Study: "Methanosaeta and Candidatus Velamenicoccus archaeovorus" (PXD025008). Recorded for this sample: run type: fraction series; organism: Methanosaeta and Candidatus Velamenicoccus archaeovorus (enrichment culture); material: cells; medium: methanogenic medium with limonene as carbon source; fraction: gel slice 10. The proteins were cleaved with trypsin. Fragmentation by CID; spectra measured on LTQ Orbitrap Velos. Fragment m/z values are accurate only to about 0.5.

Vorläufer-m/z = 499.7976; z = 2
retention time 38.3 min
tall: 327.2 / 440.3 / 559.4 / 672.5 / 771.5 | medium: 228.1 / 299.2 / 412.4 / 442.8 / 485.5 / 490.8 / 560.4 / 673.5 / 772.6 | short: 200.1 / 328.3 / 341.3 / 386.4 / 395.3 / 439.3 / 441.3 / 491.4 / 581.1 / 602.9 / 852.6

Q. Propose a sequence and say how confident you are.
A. GGIVLPDTVK (confident)

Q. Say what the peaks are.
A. y5 = 559.4 | y6 = 672.5 | b5 = 440.3 | y7 = 771.5 | b4 = 327.2 | b3 = 228.1 | y8^2 = 442.8 | a4 = 299.2 | a5 = 412.4 | parent-18^2 = 490.8 | y6 M+1 = 673.5 | y5 M+1 = 560.4 | y7 M+1 = 772.6 | b5 M+1 = 441.3 | y7^2 = 386.4 | a3 = 200.1 | b9 = 852.6

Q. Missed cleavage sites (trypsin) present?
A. No site was missed.

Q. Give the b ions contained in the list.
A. b3, b4, b5 and b9.